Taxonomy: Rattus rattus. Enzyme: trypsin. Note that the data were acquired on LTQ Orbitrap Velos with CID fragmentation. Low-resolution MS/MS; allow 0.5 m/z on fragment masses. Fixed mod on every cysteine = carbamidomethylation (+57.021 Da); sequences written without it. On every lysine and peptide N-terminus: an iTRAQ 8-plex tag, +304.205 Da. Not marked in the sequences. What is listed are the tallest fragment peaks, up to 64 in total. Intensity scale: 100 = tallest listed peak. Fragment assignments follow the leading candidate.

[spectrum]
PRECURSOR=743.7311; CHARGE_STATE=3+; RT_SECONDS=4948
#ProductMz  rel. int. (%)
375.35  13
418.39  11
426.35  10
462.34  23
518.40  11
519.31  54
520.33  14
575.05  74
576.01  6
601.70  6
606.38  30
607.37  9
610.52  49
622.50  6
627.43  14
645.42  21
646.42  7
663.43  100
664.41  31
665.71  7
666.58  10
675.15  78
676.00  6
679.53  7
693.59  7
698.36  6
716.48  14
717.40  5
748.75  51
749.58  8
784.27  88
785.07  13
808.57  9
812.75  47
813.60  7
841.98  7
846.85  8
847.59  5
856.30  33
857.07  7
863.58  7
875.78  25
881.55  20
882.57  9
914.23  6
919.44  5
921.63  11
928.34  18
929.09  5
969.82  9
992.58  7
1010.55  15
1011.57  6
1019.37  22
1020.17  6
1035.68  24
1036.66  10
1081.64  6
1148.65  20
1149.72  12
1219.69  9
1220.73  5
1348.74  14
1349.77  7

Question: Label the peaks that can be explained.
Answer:
375.35	y3+
462.34	y4+
519.31	y5+
606.38	y6+
663.43	y7+
881.55	y9+
1010.55	y10+
1081.64	y11+
418.39	b1+
622.50	b3+
693.59	b4+
808.57	b5+
921.63	b6+
1035.68	b7+
518.40	b7++
1148.65	b8+
575.05	b8++
1219.69	b9+
610.52	b9++
1348.74	b10+
675.15	b10++
748.75	b11++
784.27	b12++
812.75	b13++
856.30	b14++
928.34	b16++
645.42	y7-H2O+
716.48	y8-H2O+
863.58	y9-H2O+
992.58	y10-H2O+
875.78	b15-H2O++
969.82	b17-H2O++
1019.37	b18-H2O++
520.33	y5+ M+1
607.37	y6+ M+1
664.41	y7+ M+1
882.57	y9+ M+1
1011.57	y10+ M+1
1036.66	b7+ M+1
1149.72	b8+ M+1
1220.73	b9+ M+1
1349.77	b10+ M+1

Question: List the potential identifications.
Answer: LGFADLNLAEFAGSGSTVR
Reliability: 99%

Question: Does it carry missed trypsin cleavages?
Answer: Missed sites: 0.

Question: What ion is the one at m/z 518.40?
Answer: m/z: 518.40 | Ion: b7++ | Description: the first 7 residues (LGFADLN), charge 2+

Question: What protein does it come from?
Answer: Estrogen-induced osteoclastogenesis regulator 1 (Eeig1, M0RAC2, Rattus norvegicus), residues 116 to 134.

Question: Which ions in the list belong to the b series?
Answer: b1, b3, b4, b5, b6, b7, b8, b9, b10, b11, b12, b13, b14 and b16.